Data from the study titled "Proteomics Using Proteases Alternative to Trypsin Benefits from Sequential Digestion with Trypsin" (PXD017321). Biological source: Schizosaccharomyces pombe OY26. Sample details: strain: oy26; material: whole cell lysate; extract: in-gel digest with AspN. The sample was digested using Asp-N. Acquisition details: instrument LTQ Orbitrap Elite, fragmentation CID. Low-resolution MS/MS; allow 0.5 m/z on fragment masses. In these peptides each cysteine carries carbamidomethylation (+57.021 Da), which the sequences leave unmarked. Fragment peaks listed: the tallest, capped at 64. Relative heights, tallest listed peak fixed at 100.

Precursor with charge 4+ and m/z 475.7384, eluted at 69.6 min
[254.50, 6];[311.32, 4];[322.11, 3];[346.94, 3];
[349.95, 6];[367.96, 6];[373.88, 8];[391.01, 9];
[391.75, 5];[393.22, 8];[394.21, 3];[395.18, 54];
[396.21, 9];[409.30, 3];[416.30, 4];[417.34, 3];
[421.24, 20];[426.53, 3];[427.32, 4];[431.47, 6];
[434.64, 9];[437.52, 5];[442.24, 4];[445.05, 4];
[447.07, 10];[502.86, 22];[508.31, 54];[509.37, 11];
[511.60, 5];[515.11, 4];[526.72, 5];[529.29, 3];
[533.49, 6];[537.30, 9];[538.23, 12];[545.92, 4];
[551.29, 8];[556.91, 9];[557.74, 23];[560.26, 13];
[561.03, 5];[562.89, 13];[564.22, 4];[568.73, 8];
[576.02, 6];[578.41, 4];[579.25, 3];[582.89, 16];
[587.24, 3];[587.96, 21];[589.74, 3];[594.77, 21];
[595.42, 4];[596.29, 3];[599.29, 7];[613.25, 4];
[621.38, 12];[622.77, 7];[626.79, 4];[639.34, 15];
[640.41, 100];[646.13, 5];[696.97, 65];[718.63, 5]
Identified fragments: 395.18 y3 +YRG, 508.31 y4 +L, 621.38 y5 +L, 560.26 b10^2, 640.41 b11^2 +C, 696.97 b12^2 +L, 502.86 b13^3 +L, 396.21 y3 M+1, 509.37 y4 M+1
Peptide call: DPRAGRYMATCLLYRG 0.99
Molecular formula: C81H130N26O23S2 | Calculated monoisotopic mass: 1898.9244 Da | Precursor error: +0.1 ppm | Bond coverage: 4 of 15 | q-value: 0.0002